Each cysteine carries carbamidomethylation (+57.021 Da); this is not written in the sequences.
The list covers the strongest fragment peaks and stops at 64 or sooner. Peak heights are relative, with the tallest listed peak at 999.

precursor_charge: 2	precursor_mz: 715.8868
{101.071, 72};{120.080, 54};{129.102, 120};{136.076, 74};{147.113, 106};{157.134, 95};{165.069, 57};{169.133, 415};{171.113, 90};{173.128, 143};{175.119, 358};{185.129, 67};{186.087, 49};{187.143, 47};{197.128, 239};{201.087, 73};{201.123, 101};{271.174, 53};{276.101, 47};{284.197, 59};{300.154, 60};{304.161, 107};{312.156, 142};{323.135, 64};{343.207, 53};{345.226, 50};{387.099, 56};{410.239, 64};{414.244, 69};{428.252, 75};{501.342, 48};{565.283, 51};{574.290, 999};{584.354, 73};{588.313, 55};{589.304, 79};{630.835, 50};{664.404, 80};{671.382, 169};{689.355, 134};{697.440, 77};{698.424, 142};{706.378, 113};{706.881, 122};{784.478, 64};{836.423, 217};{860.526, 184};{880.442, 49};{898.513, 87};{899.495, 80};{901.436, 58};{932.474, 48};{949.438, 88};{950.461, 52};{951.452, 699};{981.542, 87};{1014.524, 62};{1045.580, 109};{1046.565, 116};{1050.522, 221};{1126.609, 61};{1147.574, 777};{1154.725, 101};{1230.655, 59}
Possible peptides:
#1 LGIPVDFTNEGIR: 99%
Mods: none
Calculated monoisotopic mass: 1429.7565 Da
Precursor mass error: +1.8 ppm
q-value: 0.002
Precursor neutral mass: 1429.759 Da
Peaks accounted for:
{101.071, 72} unknown;{120.080, 54} immonium F;{129.102, 120} unknown;{136.076, 74} unknown;{147.113, 106} unknown;{157.134, 95} unknown;{165.069, 57} unknown;{169.133, 415} int. PV-CO;{171.113, 90} b2;{173.128, 143} unknown;{175.119, 358} y1;{185.129, 67} unknown;{186.087, 49} unknown;{187.143, 47} unknown;{197.128, 239} int. PV;{201.087, 73} unknown;{201.123, 101} unknown;{271.174, 53} y2-NH3;{276.101, 47} unknown;{284.197, 59} b3;{300.154, 60} int. EGI;{304.161, 107} unknown;{312.156, 142} int. PVD;{323.135, 64} unknown;{343.207, 53} unknown;{345.226, 50} y3;{387.099, 56} unknown;{410.239, 64} unknown;{414.244, 69} unknown;{428.252, 75} unknown;{501.342, 48} unknown;{565.283, 51} y10-H2O++;{574.290, 999} y10++;{584.354, 73} unknown;{588.313, 55} y5;{589.304, 79} unknown;{630.835, 50} y11++;{664.404, 80} unknown;{671.382, 169} unknown;{689.355, 134} y6;{697.440, 77} unknown;{698.424, 142} unknown;{706.378, 113} unknown;{706.881, 122} parent-H2O++;{784.478, 64} unknown;{836.423, 217} y7;{860.526, 184} unknown;{880.442, 49} unknown;{898.513, 87} unknown;{899.495, 80} unknown;{901.436, 58} unknown;{932.474, 48} unknown;{949.438, 88} unknown;{950.461, 52} unknown;{951.452, 699} y8;{981.542, 87} unknown;{1014.524, 62} unknown;{1045.580, 109} unknown;{1046.565, 116} unknown;{1050.522, 221} y9;{1126.609, 61} unknown;{1147.574, 777} y10;{1154.725, 101} unknown;{1230.655, 59} unknown

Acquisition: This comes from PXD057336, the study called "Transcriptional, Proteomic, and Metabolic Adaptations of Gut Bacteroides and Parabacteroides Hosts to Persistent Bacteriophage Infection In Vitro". The proteins underwent trypsin digestion. Acquired on Orbitrap Exploris 480 with HCD.